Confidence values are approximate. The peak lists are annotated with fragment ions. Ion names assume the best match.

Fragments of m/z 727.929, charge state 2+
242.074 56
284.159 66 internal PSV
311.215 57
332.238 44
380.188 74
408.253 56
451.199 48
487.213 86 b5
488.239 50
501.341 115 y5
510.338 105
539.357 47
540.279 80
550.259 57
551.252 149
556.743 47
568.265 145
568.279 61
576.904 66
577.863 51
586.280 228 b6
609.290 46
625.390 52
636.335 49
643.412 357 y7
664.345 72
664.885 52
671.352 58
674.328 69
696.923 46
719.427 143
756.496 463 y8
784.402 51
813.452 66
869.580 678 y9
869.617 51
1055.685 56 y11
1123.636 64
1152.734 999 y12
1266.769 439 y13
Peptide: TSNPSVLIAAGLLAK
P(correct): 99%
Other contenders: none
Protein: Aconitate hydratase (acnA, A0A0H3CE29)
Position in protein: 439-453
Taxon: Caulobacter vibrioides
Observed mass: 1453.843 Da
Termini: one end was not made by the enzyme

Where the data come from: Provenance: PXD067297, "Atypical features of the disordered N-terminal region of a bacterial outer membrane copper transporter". The biological material was derived from Caulobacter vibrioides NA1000. Caulobacter vibrioides strains with mutated or truncated PcoB (outer membrane copper transporter) and PcoA were compared by proteomics of periplasmic/outer membrane fractions. The study asks how the PcoB N-terminal domain affects PcoA and PcoB abundance and stability. Recorded for this sample: strain: NA1000; medium: PYE. The peptides result from digestion with trypsin. Instrument | timsTOF Pro.